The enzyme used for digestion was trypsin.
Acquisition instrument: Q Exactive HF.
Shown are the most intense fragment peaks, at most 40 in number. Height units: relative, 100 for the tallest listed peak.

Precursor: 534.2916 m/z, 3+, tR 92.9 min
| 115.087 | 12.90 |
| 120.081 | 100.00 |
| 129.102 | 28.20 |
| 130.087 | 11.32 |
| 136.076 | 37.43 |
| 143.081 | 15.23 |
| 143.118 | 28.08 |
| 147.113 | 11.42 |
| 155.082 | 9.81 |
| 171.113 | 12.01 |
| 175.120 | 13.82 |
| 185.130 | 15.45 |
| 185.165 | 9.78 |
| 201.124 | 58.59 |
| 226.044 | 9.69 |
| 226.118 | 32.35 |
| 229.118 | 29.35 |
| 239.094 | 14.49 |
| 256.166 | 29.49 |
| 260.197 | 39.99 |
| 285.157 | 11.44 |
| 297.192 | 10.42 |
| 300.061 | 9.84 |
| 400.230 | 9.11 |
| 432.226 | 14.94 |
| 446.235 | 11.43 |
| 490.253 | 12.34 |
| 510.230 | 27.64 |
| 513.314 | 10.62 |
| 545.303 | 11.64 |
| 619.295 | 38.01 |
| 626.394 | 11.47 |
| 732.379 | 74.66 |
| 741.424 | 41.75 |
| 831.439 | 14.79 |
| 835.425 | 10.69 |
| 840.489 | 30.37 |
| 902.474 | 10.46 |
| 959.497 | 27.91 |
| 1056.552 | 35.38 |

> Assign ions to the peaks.
147.113 -> y1, 260.197 -> y2, 490.253 -> y4, 619.295 -> y5, 732.379 -> y6, 831.439 -> y7, 902.474 -> y8, 959.497 -> y9, 1056.552 -> y10, 143.081 -> b2, 256.166 -> b3, 545.303 -> b6, 129.102 -> y1-H2O, 130.087 -> y1-NH3, 115.087 -> a2, 143.118 -> int AV-CO, 155.082 -> int PG, 171.113 -> int AV, 185.130 -> int AI, 201.124 -> int DI-CO, 226.118 -> int PGA, 229.118 -> int DI, 120.081 -> Imm-F

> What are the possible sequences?
  AAIAAFPGAVLEDDIK - confident, 99%

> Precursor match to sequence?
The calculated m/z comes out at 534.2909, for an error of +1.3 ppm.

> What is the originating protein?
Aspartate-semialdehyde dehydrogenase (asd, P10539), residues 271 to 286.